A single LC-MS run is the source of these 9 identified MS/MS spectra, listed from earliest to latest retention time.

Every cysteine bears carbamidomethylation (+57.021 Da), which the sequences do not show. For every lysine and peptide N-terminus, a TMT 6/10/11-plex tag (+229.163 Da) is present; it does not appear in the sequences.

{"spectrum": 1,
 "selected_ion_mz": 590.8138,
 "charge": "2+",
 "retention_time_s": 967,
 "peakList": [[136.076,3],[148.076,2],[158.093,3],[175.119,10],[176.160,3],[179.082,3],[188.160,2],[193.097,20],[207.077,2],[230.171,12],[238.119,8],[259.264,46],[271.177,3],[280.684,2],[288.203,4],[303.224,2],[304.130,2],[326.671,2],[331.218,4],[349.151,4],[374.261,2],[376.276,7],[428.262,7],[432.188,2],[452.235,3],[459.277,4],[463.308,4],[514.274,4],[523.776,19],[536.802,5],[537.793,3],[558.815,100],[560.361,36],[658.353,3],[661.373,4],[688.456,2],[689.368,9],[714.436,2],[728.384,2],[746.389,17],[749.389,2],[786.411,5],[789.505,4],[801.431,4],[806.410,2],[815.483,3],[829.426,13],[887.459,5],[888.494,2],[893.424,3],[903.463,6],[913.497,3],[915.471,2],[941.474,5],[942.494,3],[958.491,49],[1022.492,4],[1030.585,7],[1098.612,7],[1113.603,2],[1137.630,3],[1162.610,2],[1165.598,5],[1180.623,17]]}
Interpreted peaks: 158.09: y_1-NH3; 175.12: y_1; 230.17: intact tag; 238.12: y_4-NH3++; 271.18: y_2-NH3; 288.20: y_2; 303.22: a_1; 331.22: b_1; 428.26: y_4-CH4SO; 459.28: b_2; 558.82: p-CH4SO++; 658.35: y_6-CH4SO; 661.37: a_4; 689.37: b_4; 728.38: b_5-H2O; 746.39: b_5; 786.41: y_7-CH4SO; 829.43: b_6-CH4SO; 893.42: b_6; 1180.62: p
Match: TQTEGM[Oxidation]LR (confidence 90%)
Mods: oxidation on M6 | Precursor error: +0.8 ppm | Protein's organism: Bacillus subtilis

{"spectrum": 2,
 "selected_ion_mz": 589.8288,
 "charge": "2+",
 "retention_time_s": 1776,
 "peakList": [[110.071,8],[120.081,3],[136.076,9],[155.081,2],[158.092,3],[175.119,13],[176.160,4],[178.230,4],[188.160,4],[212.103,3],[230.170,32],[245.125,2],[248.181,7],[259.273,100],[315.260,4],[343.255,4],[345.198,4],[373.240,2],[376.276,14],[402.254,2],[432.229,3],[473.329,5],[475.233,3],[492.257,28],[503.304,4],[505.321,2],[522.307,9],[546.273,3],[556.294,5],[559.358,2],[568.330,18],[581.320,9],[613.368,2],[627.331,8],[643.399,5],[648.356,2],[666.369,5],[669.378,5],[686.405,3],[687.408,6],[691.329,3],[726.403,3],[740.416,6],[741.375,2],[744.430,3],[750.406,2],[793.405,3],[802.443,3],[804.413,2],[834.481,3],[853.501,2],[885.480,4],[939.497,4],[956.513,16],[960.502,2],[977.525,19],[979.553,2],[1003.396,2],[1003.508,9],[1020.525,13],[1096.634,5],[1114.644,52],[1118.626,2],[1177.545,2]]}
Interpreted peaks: 158.09: y_1-NH3; 175.12: y_1; 230.17: intact tag; 245.13: y_2-NH3; 556.29: b_3-CH4SO; 559.36: y_5; 627.33: b_4-CH4SO; 691.33: b_4; 740.42: b_5-CH4SO; 802.44: y_7; 804.41: b_5; 853.50: b_6-CH4SO
Match: M[Oxidation]NEAILSR (confidence 90%)
Mods: oxidation on M1 | Precursor error: +8.7 ppm | Protein's organism: Bacillus subtilis

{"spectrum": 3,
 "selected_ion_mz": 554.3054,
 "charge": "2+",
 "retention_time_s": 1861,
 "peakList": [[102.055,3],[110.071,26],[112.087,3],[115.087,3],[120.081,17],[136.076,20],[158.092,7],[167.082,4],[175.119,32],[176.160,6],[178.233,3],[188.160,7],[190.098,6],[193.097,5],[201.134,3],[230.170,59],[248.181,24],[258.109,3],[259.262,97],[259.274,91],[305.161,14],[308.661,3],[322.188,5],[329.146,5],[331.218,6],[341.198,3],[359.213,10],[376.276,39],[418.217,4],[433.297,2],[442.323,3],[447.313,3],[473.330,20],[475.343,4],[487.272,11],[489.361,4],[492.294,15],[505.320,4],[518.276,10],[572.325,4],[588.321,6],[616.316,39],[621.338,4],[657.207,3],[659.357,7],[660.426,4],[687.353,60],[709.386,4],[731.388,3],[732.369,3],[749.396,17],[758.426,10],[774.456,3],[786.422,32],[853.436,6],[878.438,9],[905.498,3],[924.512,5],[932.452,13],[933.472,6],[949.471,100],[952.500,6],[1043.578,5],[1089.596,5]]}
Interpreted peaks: 102.06: imm(E); 112.09: imm(R-NH3); 120.08: imm(F); 158.09: y_1-NH3; 175.12: y_1; 230.17: intact tag; 305.16: y_2-NH3; 322.19: y_2; 329.15: int. QEA; 331.22: a_1; 359.21: b_1; 487.27: b_2; 492.29: y_4; 588.32: a_3; 616.32: b_3; 621.34: y_5; 659.36: a_4; 687.35: b_4; 731.39: y_6-H2O; 732.37: y_6-NH3; 749.40: y_6; 758.43: a_5; 786.42: b_5
Match: EQEAVFR (confidence 99%)
Mods: only the fixed ones | Precursor error: +3.5 ppm | Protein's organism: Bacillus subtilis

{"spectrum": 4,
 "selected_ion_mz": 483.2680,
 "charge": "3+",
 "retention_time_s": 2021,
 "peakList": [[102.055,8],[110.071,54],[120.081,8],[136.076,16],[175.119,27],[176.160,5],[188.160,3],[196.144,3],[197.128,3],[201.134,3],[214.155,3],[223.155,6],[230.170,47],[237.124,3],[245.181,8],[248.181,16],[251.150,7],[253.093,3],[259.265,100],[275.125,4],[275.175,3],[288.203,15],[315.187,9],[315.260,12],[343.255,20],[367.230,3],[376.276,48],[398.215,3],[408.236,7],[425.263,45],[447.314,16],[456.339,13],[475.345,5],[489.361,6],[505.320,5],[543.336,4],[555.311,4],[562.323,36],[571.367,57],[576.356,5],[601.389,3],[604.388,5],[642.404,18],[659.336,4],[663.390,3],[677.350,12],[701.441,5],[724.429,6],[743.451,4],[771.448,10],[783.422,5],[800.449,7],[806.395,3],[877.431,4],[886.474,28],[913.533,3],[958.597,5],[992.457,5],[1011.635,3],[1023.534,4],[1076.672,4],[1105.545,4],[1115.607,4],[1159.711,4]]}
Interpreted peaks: 102.06: imm(E); 110.07: imm(H); 175.12: y_1; 223.16: int. HI-CO; 230.17: intact tag; 251.15: int. HI; 253.09: int. DH; 275.13: int. HH; 288.20: y_2; 315.26: a_1; 343.26: b_1; 408.24: y_3-NH3; 425.26: y_3; 456.34: b_2; 562.32: y_4; 571.37: b_3; 642.40: b_4; 659.34: y_5-H2O; 677.35: y_5; 743.45: a_5; 771.45: b_5; 806.40: y_6; 877.43: y_7; 886.47: b_6; 992.46: y_8; 1023.53: b_7; 1105.55: y_9
Match: ILDAEDHHIR (confidence 99%)
Mods: only the fixed ones | Precursor error: +2.7 ppm | Protein's organism: Bacillus subtilis

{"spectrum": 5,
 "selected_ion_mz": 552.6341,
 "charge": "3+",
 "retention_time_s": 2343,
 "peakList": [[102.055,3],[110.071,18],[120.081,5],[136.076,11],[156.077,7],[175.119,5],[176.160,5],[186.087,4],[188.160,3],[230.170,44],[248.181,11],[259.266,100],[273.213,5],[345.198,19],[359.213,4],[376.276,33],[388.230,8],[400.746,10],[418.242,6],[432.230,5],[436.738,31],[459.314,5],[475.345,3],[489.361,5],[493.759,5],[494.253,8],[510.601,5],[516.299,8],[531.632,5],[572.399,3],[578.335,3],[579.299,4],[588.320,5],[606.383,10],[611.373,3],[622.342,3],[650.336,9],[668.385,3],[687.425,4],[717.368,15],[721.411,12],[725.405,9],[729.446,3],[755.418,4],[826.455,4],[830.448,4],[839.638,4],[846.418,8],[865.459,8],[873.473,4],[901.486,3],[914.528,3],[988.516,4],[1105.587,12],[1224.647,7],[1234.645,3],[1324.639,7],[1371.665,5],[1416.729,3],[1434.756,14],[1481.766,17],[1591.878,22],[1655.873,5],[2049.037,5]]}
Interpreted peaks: 102.06: imm(E); 110.07: imm(H); 175.12: y_1; 230.17: intact tag; 418.24: y_4; 588.32: b_3; 668.39: y_6; 717.37: b_4; 755.42: y_7; 826.46: y_8; 830.45: b_5; 901.49: b_6; 988.52: b_7
Match: TQEEIASHIGVSR (confidence 90%)
Mods: only the fixed ones | Precursor error: -2.2 ppm | Protein's organism: Bacillus subtilis
Likely also present: TDREDKYDFSDK [z=4] - 376.28: y_1; 578.34: y_3; 725.41: y_4; 846.42: b_5; 1481.77: b_8

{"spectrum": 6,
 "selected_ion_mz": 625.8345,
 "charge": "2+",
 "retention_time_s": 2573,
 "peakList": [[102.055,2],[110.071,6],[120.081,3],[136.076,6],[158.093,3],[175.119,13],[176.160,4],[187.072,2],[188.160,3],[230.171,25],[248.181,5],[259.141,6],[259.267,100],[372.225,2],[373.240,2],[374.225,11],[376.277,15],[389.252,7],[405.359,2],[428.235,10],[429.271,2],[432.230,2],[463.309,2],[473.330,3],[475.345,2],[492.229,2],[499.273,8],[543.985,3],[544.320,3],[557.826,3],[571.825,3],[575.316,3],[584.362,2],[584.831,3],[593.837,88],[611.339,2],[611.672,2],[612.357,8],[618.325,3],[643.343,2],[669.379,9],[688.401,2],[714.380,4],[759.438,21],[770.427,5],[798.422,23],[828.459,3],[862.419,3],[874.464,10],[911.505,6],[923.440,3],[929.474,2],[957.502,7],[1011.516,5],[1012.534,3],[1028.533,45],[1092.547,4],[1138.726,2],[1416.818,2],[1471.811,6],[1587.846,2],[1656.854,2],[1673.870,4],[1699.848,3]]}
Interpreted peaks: 102.06: imm(E); 158.09: y_1-NH3; 175.12: y_1; 230.17: intact tag; 259.14: y_2-NH3; 372.23: y_3-NH3; 389.25: y_3; 428.24: b_2-CH4SO; 492.23: b_2; 499.27: b_3-CH4SO; 575.32: y_5; 593.84: p-CH4SO++; 612.36: b_4-CH4SO; 669.38: b_5-CH4SO; 688.40: y_6; 759.44: y_7; 798.42: b_6-CH4SO; 862.42: b_6; 874.46: y_8; 911.51: b_7-CH4SO; 957.50: b_7-H2O
Match: M[Oxidation]DAIGELTR (confidence 90%)
Mods: oxidation on M1 | Precursor error: +0.4 ppm | Protein's organism: Bacillus subtilis

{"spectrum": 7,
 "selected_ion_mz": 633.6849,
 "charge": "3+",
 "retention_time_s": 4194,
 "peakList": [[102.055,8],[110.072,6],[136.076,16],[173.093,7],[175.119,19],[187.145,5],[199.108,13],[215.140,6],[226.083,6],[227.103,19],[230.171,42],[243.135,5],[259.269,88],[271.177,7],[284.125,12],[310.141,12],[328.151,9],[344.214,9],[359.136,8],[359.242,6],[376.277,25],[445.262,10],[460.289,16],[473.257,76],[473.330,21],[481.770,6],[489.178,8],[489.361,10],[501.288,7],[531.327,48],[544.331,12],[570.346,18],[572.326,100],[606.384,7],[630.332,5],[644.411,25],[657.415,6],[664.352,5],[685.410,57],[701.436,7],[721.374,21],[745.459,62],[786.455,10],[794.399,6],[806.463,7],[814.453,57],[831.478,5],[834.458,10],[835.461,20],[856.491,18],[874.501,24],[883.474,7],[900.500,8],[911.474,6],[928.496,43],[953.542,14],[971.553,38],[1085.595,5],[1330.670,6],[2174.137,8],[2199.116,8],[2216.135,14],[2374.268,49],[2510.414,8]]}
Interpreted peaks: 102.06: imm(E); 173.09: int. AT; 175.12: y_1; 187.15: int. TI-CO; 199.11: int. PE-CO; 215.14: int. TI; 227.10: int. PE; 230.17: intact tag; 243.14: int. IE; 271.18: y_2-NH3; 310.14: int. PET-H2O; 328.15: int. PET; 344.21: b_1; 359.24: y_3; 445.26: a_2; 460.29: y_4; 473.26: b_2; 531.33: y_5; 544.33: a_3; 572.33: b_3; 644.41: y_6; 657.42: a_4; 685.41: b_4; 745.46: y_7; 786.46: a_5; 814.45: b_5; 856.49: y_8-H2O; 874.50: y_8; 900.50: a_6; 911.47: b_6-NH3; 928.50: b_6; 953.54: y_9-H2O; 971.55: y_9; 1085.60: y_10
Match: NEVIENPETIATAIR (confidence 99%)
Mods: only the fixed ones | Precursor error: +0.9 ppm | Protein's organism: Bacillus subtilis

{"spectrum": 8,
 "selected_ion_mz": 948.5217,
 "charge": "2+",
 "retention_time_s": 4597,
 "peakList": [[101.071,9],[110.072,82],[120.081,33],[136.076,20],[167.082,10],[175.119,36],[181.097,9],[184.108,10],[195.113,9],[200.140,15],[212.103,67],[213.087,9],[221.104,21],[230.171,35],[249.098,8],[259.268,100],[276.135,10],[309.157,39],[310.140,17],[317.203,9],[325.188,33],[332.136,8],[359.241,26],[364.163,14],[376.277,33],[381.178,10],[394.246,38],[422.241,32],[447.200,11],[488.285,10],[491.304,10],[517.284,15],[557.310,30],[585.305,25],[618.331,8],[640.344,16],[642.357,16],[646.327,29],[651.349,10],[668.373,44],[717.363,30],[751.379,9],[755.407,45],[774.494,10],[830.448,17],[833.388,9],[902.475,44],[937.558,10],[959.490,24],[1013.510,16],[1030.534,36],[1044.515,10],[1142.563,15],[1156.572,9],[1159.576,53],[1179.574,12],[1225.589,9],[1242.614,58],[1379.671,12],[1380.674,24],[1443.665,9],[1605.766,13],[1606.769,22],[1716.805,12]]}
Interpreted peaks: 136.08: imm(Y); 230.17: intact tag; 317.20: b_1; 376.28: y_1; 491.30: y_2; 517.28: b_3; 618.33: a_4; 646.33: b_4; 717.36: b_5; 774.49: y_5; 830.45: b_6; 937.56: y_6; 959.49: b_7; 1179.57: b_9
Match: SAEEALEYGLIDK (confidence 90%)
Mods: only the fixed ones | Precursor error: -0.3 ppm | Protein's organism: Bacillus subtilis

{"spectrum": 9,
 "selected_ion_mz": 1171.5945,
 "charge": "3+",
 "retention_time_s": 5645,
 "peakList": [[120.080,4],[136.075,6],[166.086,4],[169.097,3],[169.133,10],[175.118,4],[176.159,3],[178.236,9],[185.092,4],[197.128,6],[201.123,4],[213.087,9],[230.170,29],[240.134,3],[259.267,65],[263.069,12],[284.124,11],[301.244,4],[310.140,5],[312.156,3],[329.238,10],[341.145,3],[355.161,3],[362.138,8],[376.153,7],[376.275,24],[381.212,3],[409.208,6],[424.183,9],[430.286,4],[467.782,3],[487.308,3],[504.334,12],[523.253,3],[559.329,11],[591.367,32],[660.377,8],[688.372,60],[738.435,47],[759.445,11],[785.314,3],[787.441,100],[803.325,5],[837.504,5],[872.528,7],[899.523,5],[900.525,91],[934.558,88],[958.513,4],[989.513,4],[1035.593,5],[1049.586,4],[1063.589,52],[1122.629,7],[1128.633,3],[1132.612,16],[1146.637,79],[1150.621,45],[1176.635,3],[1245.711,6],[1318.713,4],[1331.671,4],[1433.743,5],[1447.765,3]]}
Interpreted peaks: 120.08: imm(F); 136.08: imm(Y); 169.10: int. PA; 169.13: int. VP-CO; 185.09: int. SP; 197.13: int. VP; 201.12: int. TV; 213.09: int. PD; 230.17: intact tag; 263.07: int. M[Oxidation]D; 284.12: int. PAD; 301.24: a_1; 310.14: int. PDP; 312.16: int. DVP; 329.24: b_1; 341.15: int. PADG; 362.14: int. VM[Oxidation]D; 376.15: int. M[Oxidation]DL; 376.28: y_1; 409.21: int. VPDP; 430.29: b_2; 467.78: y_6++; 487.31: y_2-NH3; 504.33: y_2; 559.33: b_3; 591.37: y_3; 660.38: a_4; 688.37: b_4; 738.44: y_4; 759.45: a_5; 787.44: b_5; 837.50: y_5; 872.53: a_6; 900.53: b_6; 934.56: y_6; 1035.59: a_7; 1049.59: y_7; 1063.59: b_7; 1122.63: a_8; 1128.63: y_8-H2O; 1132.61: b_8-H2O; 1146.64: y_8; 1150.62: b_8; 1245.71: y_9; 1318.71: b_10; 1433.74: b_11; 1447.77: y_11
Match: VTEEVIYSPADGTVM[Oxidation]DLSDVPDPVFSQK (confidence 99%)
Mods: oxidation on M15 | Precursor error: -2.0 ppm | Protein's organism: Bacillus subtilis

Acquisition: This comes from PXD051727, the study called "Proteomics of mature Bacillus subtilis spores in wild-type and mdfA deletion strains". Species: Bacillus subtilis PY79. Sample conditions: strain: PY79; material: mature spores; extract: high pH reversed-phase peptide fraction; fraction: 2. Proteins were subjected to digestion with trypsin. Instrument | Orbitrap Fusion.